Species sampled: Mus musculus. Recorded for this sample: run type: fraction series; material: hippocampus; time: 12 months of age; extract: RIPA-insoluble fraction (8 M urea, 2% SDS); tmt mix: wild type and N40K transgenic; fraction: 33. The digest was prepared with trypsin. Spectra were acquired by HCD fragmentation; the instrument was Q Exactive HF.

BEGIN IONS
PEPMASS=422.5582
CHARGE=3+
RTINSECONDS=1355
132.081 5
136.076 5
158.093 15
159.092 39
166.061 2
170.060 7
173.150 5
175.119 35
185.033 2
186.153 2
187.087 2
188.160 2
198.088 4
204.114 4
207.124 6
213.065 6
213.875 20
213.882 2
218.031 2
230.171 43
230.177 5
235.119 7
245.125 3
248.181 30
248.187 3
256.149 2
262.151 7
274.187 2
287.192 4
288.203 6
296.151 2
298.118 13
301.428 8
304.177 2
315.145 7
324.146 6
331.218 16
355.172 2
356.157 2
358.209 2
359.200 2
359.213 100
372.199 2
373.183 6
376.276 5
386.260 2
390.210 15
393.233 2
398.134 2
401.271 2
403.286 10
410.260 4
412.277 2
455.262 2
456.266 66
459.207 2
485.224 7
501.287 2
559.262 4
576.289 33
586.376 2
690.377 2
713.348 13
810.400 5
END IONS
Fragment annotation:
y1 +R: 175.119
y2 +S: 262.151
y3 +Q: 390.210
y4 +W: 576.289
y5 +H: 713.348
y6 +P: 810.400
b1 +[TMT6plex]-E: 359.213
b2 +P: 456.266
b4 +PH: 690.377
y1-NH3: 158.093
y2-NH3: 245.125
y3-H2O: 372.199
y3-NH3: 373.183
y4-NH3: 559.262
a1: 331.218
internal-PH-CO: 207.124
internal-PH: 235.119
internal-HW-CO: 296.151
internal-WQ: 315.145
internal-HW: 324.146
immonium W: 159.092
whole tag: 230.171
Peptide matches:
1. [TMT6plex]-EPPHWQSR, 99%
Molecular formula: C54[13C]4H85N16[15N]O15 | Precursor error: +1.0 ppm | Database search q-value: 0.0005 | Organism: Mus musculus